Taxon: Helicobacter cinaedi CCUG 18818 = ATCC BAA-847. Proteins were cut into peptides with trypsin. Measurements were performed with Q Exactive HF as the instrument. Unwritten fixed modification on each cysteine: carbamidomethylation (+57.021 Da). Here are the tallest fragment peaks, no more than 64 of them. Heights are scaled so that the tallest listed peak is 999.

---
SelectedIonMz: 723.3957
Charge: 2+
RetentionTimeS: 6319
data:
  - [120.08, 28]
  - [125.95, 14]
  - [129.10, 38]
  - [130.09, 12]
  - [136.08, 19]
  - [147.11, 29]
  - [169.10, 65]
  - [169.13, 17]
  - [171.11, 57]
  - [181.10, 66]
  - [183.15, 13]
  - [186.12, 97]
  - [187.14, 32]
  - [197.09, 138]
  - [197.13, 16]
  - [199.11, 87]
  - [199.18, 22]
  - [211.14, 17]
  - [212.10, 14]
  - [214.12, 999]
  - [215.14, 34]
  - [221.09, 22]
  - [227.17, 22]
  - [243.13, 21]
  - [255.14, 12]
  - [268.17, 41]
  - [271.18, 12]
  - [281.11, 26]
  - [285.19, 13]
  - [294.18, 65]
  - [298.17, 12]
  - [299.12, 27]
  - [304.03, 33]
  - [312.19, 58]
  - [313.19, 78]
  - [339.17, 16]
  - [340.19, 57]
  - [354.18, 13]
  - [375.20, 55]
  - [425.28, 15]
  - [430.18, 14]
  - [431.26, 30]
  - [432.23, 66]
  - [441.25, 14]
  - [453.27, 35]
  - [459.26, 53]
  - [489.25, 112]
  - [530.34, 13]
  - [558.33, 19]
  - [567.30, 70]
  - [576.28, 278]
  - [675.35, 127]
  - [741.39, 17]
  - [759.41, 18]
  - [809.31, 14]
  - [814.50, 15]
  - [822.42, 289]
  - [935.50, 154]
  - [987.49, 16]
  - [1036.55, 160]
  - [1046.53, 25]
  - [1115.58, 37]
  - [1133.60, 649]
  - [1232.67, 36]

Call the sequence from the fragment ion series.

Taking the precursor at m/z 723.3957 with its charge of 2+, we get a neutral mass of 1444.777 Da.

The y ions, taken from the C-terminus, build up from water plus a proton (19.018):
y1 147.11: +128.09 = K
y3 375.20: +228.09 = a gap (could be M + P, or N + N, in either order)
y4 432.23: +57.03 = G
y5 489.25: +57.02 = G
y6 576.28: +87.03 = S
y7 675.35: +99.07 = V
y8 822.42: +147.07 = F
y9 935.50: +113.08 = L/I
y10 1036.55: +101.05 = T
y11 1133.60: +97.05 = P
y12 1232.67: +99.07 = V
From the final y ion to the full peptide (MH+): 213.11 = a gap (could be G + R, or N + V, in either order)

b ladder, read from the N-terminal end, beginning with a proton (1.007):
b2 214.12: +213.11 = a gap (could be G + R, or N + V, in either order)
b3 313.19: +99.07 = V

So far the sequence reads <gap 213.11>VPTLFVSGG<gap 228.09>K, with masses in place of the unread parts. Read L as L or I.

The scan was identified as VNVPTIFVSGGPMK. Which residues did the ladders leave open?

213.11: VN, 213.111 by calculation
228.09: PM, 228.093 by calculation
Whole peptide: calculated 1444.775 Da, measured 1444.777.

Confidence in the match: secure
Matched peaks: 120.08 = immonium F, 129.10 = y1-H2O, 130.09 = y1-NH3, 147.11 = y1, 169.13 = int. VP-CO, 171.11 = int. PT-CO, 181.10 = int. PT-H2O, 186.12 = a2, 197.09 = b2-NH3, 197.13 = int. VP, 199.11 = int. PT, 212.10 = int. GGP, 214.12 = b2, 285.19 = a3, 294.18 = int. PTI-H2O, 298.17 = int. VPT, 312.19 = int. PTI, 313.19 = b3, 375.20 = y3, 432.23 = y4, 459.26 = int. PTIF, 489.25 = y5, 558.33 = int. PTIFV, 567.30 = y11++, 576.28 = y6, 675.35 = y7, 822.42 = y8, 935.50 = y9, 1036.55 = y10, 1115.58 = y11-H2O, 1133.60 = y11, 1232.67 = y12